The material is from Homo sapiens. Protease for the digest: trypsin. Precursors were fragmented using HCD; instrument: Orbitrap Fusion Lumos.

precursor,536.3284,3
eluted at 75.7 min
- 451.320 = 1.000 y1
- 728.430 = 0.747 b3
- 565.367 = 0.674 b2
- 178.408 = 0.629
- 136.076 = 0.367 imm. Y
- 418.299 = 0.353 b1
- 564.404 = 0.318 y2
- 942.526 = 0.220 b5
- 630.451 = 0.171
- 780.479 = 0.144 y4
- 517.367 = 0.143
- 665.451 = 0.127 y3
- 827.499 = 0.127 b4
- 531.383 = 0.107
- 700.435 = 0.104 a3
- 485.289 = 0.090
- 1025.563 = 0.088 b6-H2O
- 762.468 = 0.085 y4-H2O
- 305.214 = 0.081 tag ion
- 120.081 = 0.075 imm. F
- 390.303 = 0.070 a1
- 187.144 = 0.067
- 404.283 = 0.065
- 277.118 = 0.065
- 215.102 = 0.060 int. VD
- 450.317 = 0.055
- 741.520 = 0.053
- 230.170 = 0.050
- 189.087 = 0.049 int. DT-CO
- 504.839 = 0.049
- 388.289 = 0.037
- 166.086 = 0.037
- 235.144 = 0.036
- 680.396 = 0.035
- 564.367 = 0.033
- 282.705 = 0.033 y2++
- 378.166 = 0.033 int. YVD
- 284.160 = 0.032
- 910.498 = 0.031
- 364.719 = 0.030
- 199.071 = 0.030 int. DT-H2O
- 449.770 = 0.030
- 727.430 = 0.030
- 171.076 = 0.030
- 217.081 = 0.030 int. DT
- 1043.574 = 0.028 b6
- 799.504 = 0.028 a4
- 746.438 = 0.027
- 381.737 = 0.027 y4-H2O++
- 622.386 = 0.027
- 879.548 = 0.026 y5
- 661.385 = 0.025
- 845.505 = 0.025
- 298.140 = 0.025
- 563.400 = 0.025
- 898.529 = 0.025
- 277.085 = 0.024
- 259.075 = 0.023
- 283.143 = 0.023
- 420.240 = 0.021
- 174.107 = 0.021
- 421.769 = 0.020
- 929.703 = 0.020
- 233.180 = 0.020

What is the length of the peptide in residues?
Number of residues: 8.

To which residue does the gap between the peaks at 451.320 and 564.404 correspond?
The distance between the peaks is 113.084, which fits the residue mass of leucine or isoleucine (L/I), 113.084.

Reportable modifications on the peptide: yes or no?
Yes, specifically a TMTpro tag on the N-terminus and a TMTpro tag on K8.

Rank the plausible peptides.
(+304.21)-IFYVDTLK(+304.21) (very strong, 99%)